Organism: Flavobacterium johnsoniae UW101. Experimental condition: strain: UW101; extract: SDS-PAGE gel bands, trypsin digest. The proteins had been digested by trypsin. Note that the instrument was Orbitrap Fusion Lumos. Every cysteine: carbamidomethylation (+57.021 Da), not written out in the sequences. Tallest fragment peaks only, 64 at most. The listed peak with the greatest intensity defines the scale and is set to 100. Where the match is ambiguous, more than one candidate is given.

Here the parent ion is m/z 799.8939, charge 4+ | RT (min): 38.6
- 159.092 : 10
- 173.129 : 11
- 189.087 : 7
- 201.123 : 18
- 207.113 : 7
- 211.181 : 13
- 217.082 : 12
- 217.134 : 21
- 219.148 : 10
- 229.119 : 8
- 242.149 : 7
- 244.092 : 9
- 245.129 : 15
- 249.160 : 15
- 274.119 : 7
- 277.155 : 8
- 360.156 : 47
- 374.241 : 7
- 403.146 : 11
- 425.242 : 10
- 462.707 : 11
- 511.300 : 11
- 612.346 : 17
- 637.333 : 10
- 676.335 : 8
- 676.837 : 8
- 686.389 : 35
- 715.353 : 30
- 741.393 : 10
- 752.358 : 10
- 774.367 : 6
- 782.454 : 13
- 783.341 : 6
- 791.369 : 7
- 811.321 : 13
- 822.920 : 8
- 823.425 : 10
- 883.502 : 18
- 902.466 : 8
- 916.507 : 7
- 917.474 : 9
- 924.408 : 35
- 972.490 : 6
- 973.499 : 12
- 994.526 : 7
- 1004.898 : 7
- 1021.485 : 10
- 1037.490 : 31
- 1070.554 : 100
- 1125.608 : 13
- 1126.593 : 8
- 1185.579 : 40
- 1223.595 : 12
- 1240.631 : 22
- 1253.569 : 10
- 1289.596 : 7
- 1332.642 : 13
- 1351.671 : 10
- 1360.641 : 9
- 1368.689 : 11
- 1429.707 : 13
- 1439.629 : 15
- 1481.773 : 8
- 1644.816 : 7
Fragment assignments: 374.241 [y3]; 511.300 [y4]; 612.346 [y5]; 782.454 [y7]; 883.502 [y8]; 1125.608 [y10]; 1240.631 [y11]; 1368.689 [y12]; 1481.773 [y13]; 741.393 [y13(2+)]; 822.920 [y14(2+)]; 972.490 [y17(2+)]; 201.123 [b2]; 637.333 [b6]; 752.358 [b7]; 924.408 [b9]; 462.707 [b9(2+)]; 1037.490 [b10]; 1253.569 [b12]; 1439.629 [b14]; 994.526 [y9-17]; 1223.595 [y11-17]; 1351.671 [y12-17]; 676.335 [y12-17(2+)]; 1021.485 [y18-17(2+)]; 1185.579 [y21-18(2+)]; 791.369 [b8-18]; 173.129 [a2]; 189.087 [internal-TD-28]; 217.082 [internal-TD]; 229.119 [internal-ID]; 242.149 [internal-LQ]; 244.092 [internal-QD]; 249.160 [internal-IY-28]; 277.155 [internal-IY]; 403.146 [internal-TDAD]; 676.837 [y12-17(2+) iso1]; 823.425 [y14(2+) iso1]
Call: ISIDHADGN(deam)LTDADIYLQDNQTGITHNLK
Certainty: confident
Molecular formula: C136H214N38O51
Protein: T9SS C-terminal target domain-containing protein (Fjoh_3818, A5FD96)
Residues: 138-166
Species: Flavobacterium johnsoniae